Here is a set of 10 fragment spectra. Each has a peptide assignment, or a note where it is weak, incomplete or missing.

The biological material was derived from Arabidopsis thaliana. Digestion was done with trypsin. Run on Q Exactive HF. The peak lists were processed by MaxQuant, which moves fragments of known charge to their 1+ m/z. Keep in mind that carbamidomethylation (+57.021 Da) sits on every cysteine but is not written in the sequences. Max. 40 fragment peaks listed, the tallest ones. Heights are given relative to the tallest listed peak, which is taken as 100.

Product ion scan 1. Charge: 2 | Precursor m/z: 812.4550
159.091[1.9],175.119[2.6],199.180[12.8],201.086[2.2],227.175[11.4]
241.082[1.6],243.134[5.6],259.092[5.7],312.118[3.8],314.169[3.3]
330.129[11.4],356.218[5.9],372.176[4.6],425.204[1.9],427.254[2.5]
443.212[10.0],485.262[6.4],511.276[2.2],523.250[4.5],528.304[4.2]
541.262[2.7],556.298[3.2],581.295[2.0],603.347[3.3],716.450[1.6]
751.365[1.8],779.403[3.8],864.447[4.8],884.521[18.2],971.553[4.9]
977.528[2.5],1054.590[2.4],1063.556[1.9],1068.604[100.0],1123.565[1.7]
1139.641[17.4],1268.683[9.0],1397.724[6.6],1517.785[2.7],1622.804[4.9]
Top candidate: LLEEAPSPALTAE[Methyl]LR (strong, 85%)
Fragment annotation:
- 1068.604: y10
- 884.521: y8
- 1139.641: y11
- 199.180: a2
- 227.175: b2
- 330.129: internal EEA
- 443.212: internal LEEA
- 1268.683: y12
- 1397.724: y13
- 485.262: b4
- 356.218: b3
- 259.092: internal EE
- 243.134: internal LE
- 971.553: y9
- 372.176: internal LEE
- 528.304: a5
- 312.118: internal EEA-H2O
- 603.347: y5
- 556.298: b5
- 175.119: y1
- 201.086: internal EA
- 241.082: internal EE-H2O

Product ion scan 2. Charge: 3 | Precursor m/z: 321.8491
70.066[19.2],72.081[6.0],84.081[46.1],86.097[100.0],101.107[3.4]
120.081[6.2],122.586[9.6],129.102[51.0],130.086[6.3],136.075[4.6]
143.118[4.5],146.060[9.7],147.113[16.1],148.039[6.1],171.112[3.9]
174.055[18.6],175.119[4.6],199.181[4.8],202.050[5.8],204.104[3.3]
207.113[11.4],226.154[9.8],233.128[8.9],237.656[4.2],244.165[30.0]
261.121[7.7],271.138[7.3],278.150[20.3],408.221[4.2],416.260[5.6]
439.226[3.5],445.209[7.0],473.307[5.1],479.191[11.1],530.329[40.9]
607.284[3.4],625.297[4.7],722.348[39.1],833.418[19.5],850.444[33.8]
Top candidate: LKPYW[Dioxidation]PK (strong, 90%)
Fragment annotation:
- 86.097: immonium L/I
- 129.102: y1-H2O
- 84.081: immonium K-NH3
- 722.348: y5
- 850.444: y6
- 244.165: y2
- 833.418: y6-NH3
- 70.066: immonium P
- 147.113: y1
- 479.191: internal PYW[Dioxidation]
- 226.154: y2-H2O
- 122.586: y2++
- 233.128: internal PY-CO
- 261.121: internal PY
- 445.209: y3-NH3
- 130.086: y1-NH3
- 625.297: y4
- 136.075: immonium Y
- 101.107: immonium K
- 607.284: y4-H2O

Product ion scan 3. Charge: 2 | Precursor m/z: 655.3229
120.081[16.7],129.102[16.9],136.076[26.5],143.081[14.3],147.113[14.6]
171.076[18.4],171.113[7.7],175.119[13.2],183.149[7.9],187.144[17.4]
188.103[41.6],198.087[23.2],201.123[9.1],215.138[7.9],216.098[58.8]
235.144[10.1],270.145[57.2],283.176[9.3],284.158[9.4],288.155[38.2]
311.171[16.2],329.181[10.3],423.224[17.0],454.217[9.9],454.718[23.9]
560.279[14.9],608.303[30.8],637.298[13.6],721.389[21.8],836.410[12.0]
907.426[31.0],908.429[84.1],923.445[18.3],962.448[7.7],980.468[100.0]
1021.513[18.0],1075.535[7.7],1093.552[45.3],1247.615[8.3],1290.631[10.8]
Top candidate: NTLGSDIGQFEK picked at isotope +1 (strong, 90%)
Fragment annotation:
- 980.468: y9
- 216.098: b2
- 1093.552: y10
- 188.103: a2
- 608.303: y5
- 198.087: b2-H2O
- 721.389: y6
- 923.445: y8
- 187.144: internal TL-CO
- 423.224: y3
- 129.102: y1-H2O
- 120.081: immonium F
- 311.171: b3-H2O
- 147.113: y1
- 836.410: y7
- 329.181: b3
- 215.138: internal TL
- 171.113: internal LG
- 1075.535: y10-H2O

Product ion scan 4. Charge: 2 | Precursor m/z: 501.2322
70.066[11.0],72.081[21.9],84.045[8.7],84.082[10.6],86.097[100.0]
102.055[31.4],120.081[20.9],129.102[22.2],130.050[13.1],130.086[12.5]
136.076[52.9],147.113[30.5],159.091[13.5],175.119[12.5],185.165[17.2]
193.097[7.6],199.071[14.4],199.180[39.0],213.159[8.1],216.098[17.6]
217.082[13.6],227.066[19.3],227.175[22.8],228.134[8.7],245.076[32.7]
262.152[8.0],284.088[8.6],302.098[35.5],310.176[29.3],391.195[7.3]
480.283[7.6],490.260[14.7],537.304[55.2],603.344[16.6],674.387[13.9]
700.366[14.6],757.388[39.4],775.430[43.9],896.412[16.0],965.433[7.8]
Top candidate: [Formyl]-SEGYGGLYK (moderate, 70%); alternatively S[Formyl]EGYGGLYK (very weak, 15%)
Too few site-determining ions to place the modification firmly.
Fragment annotation (best match):
- 86.097: immonium L/I
- 537.304: y5
- 136.076: immonium Y
- 757.388: y7
- 302.098: b3
- 245.076: b2
- 102.055: immonium E
- 147.113: y1
- 310.176: y2
- 129.102: y1-H2O
- 227.066: b2-H2O
- 700.366: y6
- 217.082: a2
- 130.086: y1-NH3
- 84.082: immonium K-NH3
- 84.045: immonium E-H2O
- 228.134: internal GGL
- 284.088: b3-H2O
- 480.283: y4
- 391.195: internal YGGL

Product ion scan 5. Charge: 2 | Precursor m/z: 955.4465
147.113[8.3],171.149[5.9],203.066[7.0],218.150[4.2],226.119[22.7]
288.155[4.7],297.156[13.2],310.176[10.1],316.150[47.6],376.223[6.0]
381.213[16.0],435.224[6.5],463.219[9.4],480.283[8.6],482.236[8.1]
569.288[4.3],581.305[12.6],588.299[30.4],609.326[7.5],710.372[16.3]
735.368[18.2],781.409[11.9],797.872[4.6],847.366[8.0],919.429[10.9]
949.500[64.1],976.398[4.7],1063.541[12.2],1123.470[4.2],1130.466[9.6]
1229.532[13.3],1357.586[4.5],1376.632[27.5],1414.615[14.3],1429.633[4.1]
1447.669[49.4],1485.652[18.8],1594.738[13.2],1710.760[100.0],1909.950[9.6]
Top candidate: SDLFAD[Dehydrated]ESNPAATEVAYK (moderate, 65%); alternatively SDLFADE[Dehydrated]SNPAATEVAYK (very weak, 15%); alternatively SDLFADES[Dehydrated]NPAATEVAYK (very weak, 10%)
Too few site-determining ions to place the modification firmly.
Fragment annotation (best match):
- 949.500: y9
- 1447.669: y14
- 316.150: b3
- 1376.632: y13
- 710.372: y6
- 381.213: y3
- 1594.738: y15
- 1063.541: y10
- 781.409: y7
- 310.176: y2
- 463.219: b4
- 480.283: y4
- 147.113: y1
- 609.326: y5
- 203.066: b2
- 435.224: a4
- 288.155: a3
- 797.872: y15++

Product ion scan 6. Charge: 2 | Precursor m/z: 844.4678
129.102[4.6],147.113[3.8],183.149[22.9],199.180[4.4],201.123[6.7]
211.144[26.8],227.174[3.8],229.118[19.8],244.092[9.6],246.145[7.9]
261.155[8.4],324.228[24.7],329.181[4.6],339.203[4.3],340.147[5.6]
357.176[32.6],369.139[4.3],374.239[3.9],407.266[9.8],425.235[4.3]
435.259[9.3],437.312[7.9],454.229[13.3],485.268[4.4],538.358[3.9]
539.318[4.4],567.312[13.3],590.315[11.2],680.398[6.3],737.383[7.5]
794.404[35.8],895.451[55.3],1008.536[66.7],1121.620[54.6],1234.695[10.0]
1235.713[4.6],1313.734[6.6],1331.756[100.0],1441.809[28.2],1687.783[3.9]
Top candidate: LDQPIILTGFS[Formyl]TLNK (weak, 50%); alternatively LDQPIILTGFST[Formyl]LNK (weak, 40%)
Too few site-determining ions to place the modification firmly.
Fragment annotation (best match):
- 1331.756: y12
- 1008.536: y9
- 895.451: y8
- 1121.620: y10
- 794.404: y7
- 357.176: b3
- 1441.809: y13-H2O
- 211.144: internal PI
- 324.228: internal PII
- 183.149: internal PI-CO
- 229.118: b2
- 454.229: b4
- 567.312: b5
- 590.315: y5
- 1234.695: y11
- 244.092: internal DQ
- 261.155: y2
- 437.312: internal PIIL
- 737.383: y6
- 201.123: a2
- 1313.734: y12-H2O
- 680.398: b6
- 340.147: b3-NH3
- 129.102: y1-H2O
- 329.181: a3
- 539.318: a5
- 199.180: internal II-CO
- 339.203: internal QPI
- 538.358: internal PIILT
- 374.239: y3
- 227.174: internal II
- 147.113: y1

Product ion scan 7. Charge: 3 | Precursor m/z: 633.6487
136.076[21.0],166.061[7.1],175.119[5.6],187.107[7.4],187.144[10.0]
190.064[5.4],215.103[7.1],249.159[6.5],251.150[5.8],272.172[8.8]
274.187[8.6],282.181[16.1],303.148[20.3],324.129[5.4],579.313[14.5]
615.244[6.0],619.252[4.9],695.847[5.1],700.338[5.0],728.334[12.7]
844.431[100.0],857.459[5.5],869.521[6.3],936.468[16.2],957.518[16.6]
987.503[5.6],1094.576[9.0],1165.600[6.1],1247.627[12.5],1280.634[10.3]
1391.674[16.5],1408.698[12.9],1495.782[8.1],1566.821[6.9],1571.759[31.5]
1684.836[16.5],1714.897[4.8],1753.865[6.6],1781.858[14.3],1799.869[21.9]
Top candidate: VS[Formyl]LYQDAHIPDNFVPR (weak, 50%); alternatively [Formyl]-VSLYQDAHIPDNFVPR (very weak, 30%)
Too few site-determining ions to place the modification firmly.
Fragment annotation (best match):
- 844.431: y7
- 1571.759: y13
- 1799.869: y15
- 136.076: immonium Y
- 957.518: y8
- 1684.836: y14
- 1391.674: y12-NH3
- 1781.858: y15-H2O
- 1408.698: y12
- 1280.634: y11
- 1094.576: y9
- 272.172: y2
- 187.107: a2
- 215.103: b2
- 1165.600: y10
- 251.150: internal HI
- 175.119: y1
- 324.129: internal DAH
- 695.847: y12-H2O++

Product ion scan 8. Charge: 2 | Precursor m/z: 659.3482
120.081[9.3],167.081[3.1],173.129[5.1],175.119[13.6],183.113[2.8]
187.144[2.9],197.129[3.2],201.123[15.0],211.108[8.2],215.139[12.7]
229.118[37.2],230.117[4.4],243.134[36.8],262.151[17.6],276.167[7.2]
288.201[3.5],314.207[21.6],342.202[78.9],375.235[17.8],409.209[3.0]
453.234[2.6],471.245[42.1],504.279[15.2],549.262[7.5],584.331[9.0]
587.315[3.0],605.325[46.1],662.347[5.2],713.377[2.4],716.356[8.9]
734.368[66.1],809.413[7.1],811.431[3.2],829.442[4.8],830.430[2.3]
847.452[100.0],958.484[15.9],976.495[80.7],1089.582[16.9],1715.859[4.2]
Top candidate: [Formyl]-TVLELETELSR (strong, 85%)
Fragment annotation:
- 847.452: y7
- 976.495: y8
- 342.202: b3
- 734.368: y6
- 605.325: y5
- 471.245: b4
- 229.118: b2
- 243.134: internal LE
- 314.207: a3
- 375.235: y3
- 262.151: y2
- 1089.582: y9
- 958.484: y8-H2O
- 504.279: y4
- 201.123: a2
- 175.119: y1
- 215.139: internal LE-CO
- 584.331: b5
- 716.356: y6-H2O
- 211.108: b2-H2O
- 829.442: y7-H2O
- 587.315: y5-H2O
- 453.234: b4-H2O
- 713.377: b6
- 830.430: y7-NH3

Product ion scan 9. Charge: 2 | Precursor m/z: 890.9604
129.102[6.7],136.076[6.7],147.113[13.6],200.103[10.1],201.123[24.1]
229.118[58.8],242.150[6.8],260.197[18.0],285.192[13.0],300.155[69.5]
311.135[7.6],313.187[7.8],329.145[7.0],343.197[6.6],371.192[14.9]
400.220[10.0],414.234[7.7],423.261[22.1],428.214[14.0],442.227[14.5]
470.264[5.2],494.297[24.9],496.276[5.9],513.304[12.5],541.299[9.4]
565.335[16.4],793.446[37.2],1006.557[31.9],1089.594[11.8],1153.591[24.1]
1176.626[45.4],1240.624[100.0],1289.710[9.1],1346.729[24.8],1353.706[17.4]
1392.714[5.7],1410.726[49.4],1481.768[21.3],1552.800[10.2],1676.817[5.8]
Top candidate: VEAAGLSM[Oxidation]NVS[Formyl]LAAYLK (strong, 90%)
Fragment annotation:
- 1240.624: y11
- 300.155: b3
- 229.118: b2
- 1410.726: y13
- 1176.626: y11-CH4SO
- 793.446: y7
- 1006.557: y9
- 494.297: y4
- 1346.729: y13-CH4SO
- 201.123: a2
- 1153.591: y10
- 423.261: y3
- 1481.768: y14
- 260.197: y2
- 1353.706: y12
- 565.335: y5
- 371.192: b4
- 442.227: internal NVS[Formyl]L
- 428.214: b5
- 147.113: y1
- 513.304: a6
- 1089.594: y10-CH4SO
- 1552.800: y15
- 200.103: internal AAG
- 400.220: a5
- 541.299: b6
- 1289.710: y12-CH4SO
- 313.187: internal AAGL
- 311.135: internal NVS[Formyl]-H2O
- 329.145: internal NVS[Formyl]
- 242.150: internal AGL
- 129.102: y1-H2O
- 136.076: immonium Y
- 343.197: a4
- 1392.714: y13-H2O

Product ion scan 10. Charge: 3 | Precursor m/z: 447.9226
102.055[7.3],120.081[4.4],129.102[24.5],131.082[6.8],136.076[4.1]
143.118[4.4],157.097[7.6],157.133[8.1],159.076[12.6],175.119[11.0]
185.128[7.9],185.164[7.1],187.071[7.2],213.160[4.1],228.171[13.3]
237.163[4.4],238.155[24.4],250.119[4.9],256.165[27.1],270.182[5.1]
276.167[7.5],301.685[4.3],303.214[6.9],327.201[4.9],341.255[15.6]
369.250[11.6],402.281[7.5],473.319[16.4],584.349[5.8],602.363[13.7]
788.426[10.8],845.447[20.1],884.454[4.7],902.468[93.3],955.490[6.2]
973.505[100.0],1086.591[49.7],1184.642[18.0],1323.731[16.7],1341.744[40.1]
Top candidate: [Formyl]-KVLAGGGEEAVKR (strong, 90%)
Fragment annotation:
- 973.505: y10
- 902.468: y9
- 1086.591: y11
- 1341.744: parent
- 256.165: b2
- 129.102: a1
- 238.155: b2-H2O
- 845.447: y8
- 473.319: y4
- 341.255: a3
- 602.363: y5
- 228.171: a2
- 159.076: internal GE-CO
- 369.250: b3
- 175.119: y1
- 788.426: y7
- 185.128: b3++
- 157.097: b1
- 402.281: y3
- 102.055: immonium E
- 187.071: internal GE
- 185.164: internal VL-CO
- 303.214: y2
- 955.490: y10-H2O
- 584.349: y5-H2O
- 884.454: y9-H2O
- 237.163: y4++
- 301.685: y5++
- 213.160: internal VL